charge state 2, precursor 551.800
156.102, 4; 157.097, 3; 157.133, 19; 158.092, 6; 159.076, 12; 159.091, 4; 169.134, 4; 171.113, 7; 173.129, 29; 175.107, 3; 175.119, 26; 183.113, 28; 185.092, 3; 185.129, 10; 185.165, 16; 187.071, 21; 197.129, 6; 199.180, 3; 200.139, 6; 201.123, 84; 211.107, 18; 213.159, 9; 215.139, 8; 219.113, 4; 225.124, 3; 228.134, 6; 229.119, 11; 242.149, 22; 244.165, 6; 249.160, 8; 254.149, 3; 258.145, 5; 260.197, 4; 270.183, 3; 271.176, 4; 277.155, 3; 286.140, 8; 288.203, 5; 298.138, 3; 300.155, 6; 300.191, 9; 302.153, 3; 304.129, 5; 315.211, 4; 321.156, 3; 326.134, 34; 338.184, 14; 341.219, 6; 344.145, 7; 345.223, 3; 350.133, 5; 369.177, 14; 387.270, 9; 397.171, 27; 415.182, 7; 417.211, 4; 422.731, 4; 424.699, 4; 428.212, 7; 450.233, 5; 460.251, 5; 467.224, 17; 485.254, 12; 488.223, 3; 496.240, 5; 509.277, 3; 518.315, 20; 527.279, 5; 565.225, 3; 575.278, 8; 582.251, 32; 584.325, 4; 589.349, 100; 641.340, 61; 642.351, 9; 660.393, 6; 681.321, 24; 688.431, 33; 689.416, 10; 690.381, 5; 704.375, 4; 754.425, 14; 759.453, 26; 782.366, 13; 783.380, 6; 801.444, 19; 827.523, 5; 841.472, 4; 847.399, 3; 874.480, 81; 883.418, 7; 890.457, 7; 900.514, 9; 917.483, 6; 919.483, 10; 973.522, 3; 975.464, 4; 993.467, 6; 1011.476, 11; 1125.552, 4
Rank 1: EVDAVAMVLR [secure]
Modifications: none
Formula: C47H83N13O15S
Organism: Aquifex aeolicus
Assignments: y1-NH3 158.092, y1 175.119, a2 201.123, b2-H2O 211.107, b2 229.119, internal AVA 242.149, y2-NH3 271.176, internal VDA 286.140, y2 288.203, internal VAM 302.153, b3-H2O 326.134, b3 344.145, y3 387.270, b4-H2O 397.171, b4 415.182, b5-H2O 496.240, y4 518.315, y5 589.349, y7 759.453, y8 874.480
Apparently also in the isolation window: GEIQVIGATTVDEYR/3 at m/z 550.95, with b2 187.071, b3 300.155, y2 338.184, b4 428.212, y3 467.224, b5 527.279, y4 582.251, y5 681.321, y6 782.366, y7 883.418, y9 1011.476

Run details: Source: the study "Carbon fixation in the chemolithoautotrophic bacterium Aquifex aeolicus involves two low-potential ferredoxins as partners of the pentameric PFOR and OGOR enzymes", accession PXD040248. The sample analysed here came from Aquifex aeolicus. Recorded for this sample: strain: VF5; material: cells; medium: SME mineral medium with thiosulfate under H2/CO2; time: late exponential phase; extract: total protein extract (5% SDS), S-Trap digestion. Cleaved with trypsin. Data were collected with HCD fragmentation on Q Exactive.